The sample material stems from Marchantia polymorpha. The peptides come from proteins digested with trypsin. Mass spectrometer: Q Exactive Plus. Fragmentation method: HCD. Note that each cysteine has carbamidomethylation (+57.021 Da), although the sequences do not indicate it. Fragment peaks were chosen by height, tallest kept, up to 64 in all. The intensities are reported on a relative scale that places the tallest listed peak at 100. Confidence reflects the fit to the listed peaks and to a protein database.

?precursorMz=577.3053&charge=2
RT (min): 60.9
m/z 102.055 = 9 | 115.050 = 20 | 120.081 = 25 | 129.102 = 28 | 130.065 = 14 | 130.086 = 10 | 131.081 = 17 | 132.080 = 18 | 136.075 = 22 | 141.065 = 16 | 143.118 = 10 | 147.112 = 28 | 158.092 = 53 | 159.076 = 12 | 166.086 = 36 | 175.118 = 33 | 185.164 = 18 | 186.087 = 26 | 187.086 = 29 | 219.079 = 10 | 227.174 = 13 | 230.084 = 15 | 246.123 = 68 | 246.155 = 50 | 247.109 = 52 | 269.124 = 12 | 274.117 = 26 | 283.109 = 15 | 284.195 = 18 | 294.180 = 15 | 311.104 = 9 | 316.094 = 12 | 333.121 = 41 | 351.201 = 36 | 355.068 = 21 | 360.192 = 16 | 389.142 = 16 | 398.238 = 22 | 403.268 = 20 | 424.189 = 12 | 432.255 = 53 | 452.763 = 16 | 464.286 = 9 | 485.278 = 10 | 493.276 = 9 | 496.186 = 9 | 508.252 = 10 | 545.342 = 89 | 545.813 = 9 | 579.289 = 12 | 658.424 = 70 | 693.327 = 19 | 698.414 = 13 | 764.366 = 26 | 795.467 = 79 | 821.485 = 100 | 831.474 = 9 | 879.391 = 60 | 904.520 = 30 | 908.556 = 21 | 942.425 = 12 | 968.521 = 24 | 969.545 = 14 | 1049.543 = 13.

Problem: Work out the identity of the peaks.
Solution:
| m/z | ion |
|---|---|
| 175.118 | y1 |
| 246.155 | y2 |
| 432.255 | y4 |
| 545.342 | y5 |
| 658.424 | y6 |
| 821.485 | y7 |
| 968.521 | y8 |
| 186.087 | b2 |
| 333.121 | b3 |
| 496.186 | b4 |
| 904.520 | y8-64 |
| 269.124 | b3-64 |
| 316.094 | b3-17 |
| 158.092 | a2 |
| 424.189 | internal M(+15.99)YI |
| 136.075 | imm Y |

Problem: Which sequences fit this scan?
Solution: NAM(+15.99)YIISVAR (confident, 99%)

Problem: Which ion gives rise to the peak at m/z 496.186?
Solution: The annotation at m/z 496.186 is b4, which stands for the first 4 residues (NAMY), charge 1+.

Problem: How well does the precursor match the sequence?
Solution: Error -0.1 ppm vs. calculated m/z 577.3053.

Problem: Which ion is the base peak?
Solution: m/z 821.485, ion y7, the last 7 residues (YIISVAR), charge 1+.